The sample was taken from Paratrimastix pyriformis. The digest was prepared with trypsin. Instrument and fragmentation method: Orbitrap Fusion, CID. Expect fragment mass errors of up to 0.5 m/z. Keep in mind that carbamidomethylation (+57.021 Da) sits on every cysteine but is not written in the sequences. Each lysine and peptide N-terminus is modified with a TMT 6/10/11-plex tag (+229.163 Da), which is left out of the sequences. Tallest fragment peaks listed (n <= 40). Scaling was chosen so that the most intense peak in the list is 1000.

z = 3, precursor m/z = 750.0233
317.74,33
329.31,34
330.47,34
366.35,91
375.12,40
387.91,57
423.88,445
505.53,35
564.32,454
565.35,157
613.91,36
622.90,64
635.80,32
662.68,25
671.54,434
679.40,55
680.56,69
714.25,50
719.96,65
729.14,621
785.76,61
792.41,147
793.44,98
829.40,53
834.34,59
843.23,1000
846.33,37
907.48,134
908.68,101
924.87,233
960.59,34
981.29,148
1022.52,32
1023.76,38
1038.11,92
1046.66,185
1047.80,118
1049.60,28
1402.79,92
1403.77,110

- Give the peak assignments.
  {"b_1": 329.31, "b_4^2": 366.35, "b_5^2": 423.88, "b_6^2": 505.53, "y_4": 564.32, "y_4 13C": 565.35, "b_8^2": 613.91, "b_9^2": 671.54, "y_5": 679.40, "b_10-H2O^2": 719.96, "b_10^2": 729.14, "y_6": 792.41, "y_6 13C": 793.44, "b_5-NH3": 829.40, "b_12^2": 843.23, "b_5": 846.33, "y_7": 907.48, "b_13^2": 924.87, "y_15^2": 960.59, "b_14^2": 981.29, "y_8": 1022.52, "b_7-NH3": 1049.60, "y_11": 1402.79}

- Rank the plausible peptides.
  * VMRDDYGCDDIDYLLR [99%]

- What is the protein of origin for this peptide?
  Uncharacterized protein (PAPYR_6440, A0ABQ8UF94), residues 245 to 260.